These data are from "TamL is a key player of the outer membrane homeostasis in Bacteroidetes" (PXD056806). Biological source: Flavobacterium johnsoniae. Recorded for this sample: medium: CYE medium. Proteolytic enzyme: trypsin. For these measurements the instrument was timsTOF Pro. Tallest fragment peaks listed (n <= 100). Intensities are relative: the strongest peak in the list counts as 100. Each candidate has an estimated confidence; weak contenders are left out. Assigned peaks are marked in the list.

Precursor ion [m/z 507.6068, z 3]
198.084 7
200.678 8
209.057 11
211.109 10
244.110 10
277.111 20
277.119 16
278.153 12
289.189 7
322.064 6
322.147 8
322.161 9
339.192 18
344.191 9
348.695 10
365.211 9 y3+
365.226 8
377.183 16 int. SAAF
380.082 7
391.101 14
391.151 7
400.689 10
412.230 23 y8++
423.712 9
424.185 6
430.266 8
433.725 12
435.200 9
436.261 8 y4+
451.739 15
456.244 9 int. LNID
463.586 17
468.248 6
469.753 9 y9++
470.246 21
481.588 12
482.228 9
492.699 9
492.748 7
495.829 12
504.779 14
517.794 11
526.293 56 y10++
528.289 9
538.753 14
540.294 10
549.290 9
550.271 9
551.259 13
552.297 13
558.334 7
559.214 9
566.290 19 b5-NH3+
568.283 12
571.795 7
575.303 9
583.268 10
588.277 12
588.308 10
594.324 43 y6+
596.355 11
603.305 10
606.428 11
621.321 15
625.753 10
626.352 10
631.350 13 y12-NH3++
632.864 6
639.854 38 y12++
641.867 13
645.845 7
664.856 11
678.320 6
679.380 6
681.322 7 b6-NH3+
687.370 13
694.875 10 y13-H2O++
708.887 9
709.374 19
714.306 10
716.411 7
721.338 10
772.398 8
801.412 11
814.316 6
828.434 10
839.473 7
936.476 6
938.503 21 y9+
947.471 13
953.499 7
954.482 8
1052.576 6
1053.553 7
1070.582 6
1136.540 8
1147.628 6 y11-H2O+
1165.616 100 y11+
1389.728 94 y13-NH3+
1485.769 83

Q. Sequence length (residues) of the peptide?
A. The peptide is 14 residues long.

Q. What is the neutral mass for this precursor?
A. Multiplying (m/z − 1.00728) by 3 gives a neutral mass of 1519.799 Da.

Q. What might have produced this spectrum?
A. NQLNIDKTSAAFAK
Reliability: very strong, 99%
Not ruled out: nothing close

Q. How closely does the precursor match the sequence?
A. Theory gives m/z 507.6071; the error is then -0.6 ppm.

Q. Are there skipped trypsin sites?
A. 1 found, after K7.

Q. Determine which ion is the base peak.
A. m/z 1165.616 is y11+: the last 11 residues (NIDKTSAAFAK), charge 1+.

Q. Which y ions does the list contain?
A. y3, y4, y6, y8, y9, y10, y11 and y12.